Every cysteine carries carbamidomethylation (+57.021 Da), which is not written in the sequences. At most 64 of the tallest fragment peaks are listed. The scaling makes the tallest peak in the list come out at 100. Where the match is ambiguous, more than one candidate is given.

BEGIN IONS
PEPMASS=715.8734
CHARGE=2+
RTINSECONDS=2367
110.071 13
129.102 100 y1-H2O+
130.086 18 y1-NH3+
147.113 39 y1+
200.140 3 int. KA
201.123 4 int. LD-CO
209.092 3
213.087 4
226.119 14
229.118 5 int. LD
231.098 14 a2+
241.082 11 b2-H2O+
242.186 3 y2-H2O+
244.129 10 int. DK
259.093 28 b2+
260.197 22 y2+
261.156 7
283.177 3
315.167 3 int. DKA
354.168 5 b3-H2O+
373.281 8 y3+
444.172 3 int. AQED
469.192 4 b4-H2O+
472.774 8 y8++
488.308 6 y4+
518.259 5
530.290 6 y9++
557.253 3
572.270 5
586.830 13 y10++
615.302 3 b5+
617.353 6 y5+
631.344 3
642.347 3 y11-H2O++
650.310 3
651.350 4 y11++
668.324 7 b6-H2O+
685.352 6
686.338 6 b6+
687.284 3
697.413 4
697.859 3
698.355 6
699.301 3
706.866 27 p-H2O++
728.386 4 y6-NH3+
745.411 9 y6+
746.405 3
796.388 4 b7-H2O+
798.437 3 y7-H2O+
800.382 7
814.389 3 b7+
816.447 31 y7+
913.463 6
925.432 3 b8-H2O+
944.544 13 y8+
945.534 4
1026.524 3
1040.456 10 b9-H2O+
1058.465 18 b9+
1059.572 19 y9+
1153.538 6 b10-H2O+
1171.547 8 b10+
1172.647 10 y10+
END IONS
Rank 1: EELDKAQEDILK
Confidence: secure, 99%
Alternative assignments: none in contention
Modified residues: none; Formula: C61H103N15O24; Explained intensity: 82%; Bond coverage: 11 of 11; Precursor neutral mass: 1429.732 Da; Order not fixed by the main ion series: none

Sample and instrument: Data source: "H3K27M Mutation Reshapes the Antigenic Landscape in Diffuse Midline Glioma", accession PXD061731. Organism: Homo sapiens. Conditions of this sample: strain: BT245; material: cells; genotype: H3K27M knockout (mutant H3F3A allele disrupted); health: diffuse midline glioma, H3K27-altered; treatment: untreated; medium: tumour stem medium; extract: HLA class I immunoprecipitation (W6/32). The peptides under study were measured in the absence of a protease digestion step. Acquired on Orbitrap Exploris 480 with HCD.